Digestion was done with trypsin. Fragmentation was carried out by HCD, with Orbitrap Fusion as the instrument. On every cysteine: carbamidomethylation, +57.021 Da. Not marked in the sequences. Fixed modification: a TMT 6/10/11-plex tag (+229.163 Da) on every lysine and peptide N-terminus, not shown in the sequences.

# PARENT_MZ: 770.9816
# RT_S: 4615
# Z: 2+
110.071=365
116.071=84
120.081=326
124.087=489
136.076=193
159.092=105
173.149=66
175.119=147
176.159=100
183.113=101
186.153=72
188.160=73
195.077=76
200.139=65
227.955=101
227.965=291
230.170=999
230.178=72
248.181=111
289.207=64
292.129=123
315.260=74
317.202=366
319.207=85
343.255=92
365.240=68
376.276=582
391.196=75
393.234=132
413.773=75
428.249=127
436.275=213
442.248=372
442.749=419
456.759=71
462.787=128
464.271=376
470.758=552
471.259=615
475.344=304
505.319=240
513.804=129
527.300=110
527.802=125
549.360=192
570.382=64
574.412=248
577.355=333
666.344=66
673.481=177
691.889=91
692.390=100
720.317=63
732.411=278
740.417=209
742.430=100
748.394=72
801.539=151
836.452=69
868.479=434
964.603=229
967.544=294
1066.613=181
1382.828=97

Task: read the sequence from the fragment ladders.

At charge 2+, a precursor m/z of 770.9816 gives a neutral mass of 1539.949 Da.

y-ion series, C-terminus onward, starting at 19.018 (water plus a proton):
y1 376.276: +357.258 = K(+229.16)
y2 475.344: +99.068 = V
y3 574.412: +99.068 = V
y4 673.481: +99.069 = V
y5 801.539: +128.058 = Q
y6 964.603: +163.064 = Y
Last y ion to whole peptide (MH+): 576.35 = an unread stretch

Here is the b series, read from the N-terminus and starting from a proton (1.007):
b1 317.202: +316.195 = S with the terminal +229.16
b2 464.271: +147.069 = F
b3 577.355: +113.084 = L/I
b4 740.417: +163.062 = Y
b5 868.479: +128.062 = Q
b6 967.544: +99.065 = V
b7 1066.613: +99.069 = V
The gap from the last b ion to the whole peptide (MH+, less water) is 456.33, which corresponds to possibly K(+229.16) + V (order not shown)

Peptide: SFIYQVVVK | calculated mass: 1539.943 Da. The steps do not tell L from I, so the letters chosen there are not shown by the ladders.

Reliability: very strong
Explained peaks:
- 376.28: y1
- 475.34: y2
- 574.41: y3
- 673.48: y4
- 801.54: y5
- 964.60: y6
- 317.20: b1
- 464.27: b2
- 577.36: b3
- 740.42: b4
- 868.48: b5
- 967.54: b6
- 1066.61: b7
- 289.21: a1
- 436.28: a2
- 549.36: a3
- 391.20: internal YQV
- 120.08: imm(F)
- 136.08: imm(Y)
- 230.17: cleaved tag